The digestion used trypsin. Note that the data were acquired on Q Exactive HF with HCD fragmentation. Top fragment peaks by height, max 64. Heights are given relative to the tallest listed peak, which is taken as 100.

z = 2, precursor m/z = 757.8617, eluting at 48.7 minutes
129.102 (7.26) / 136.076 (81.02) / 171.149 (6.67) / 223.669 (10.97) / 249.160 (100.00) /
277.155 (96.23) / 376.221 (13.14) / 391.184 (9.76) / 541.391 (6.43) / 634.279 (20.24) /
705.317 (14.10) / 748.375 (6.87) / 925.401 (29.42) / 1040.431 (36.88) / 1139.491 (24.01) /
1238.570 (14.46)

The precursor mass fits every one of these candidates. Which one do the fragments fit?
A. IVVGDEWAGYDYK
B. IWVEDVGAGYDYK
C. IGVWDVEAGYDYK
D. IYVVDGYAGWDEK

The peptide is IYVVDGYAGWDEK (D). Compare the matched b and y ions: 0 for A, 0 for B, 0 for C and 9 for D.

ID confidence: high
Assigned peaks:
y1-H2O: 129.10
imm. Y: 136.08
a2: 249.16
b2: 277.16
b3: 376.22
y3: 391.18
y5: 634.28
y6: 705.32
y8: 925.40
y9: 1040.43
y10: 1139.49
y11: 1238.57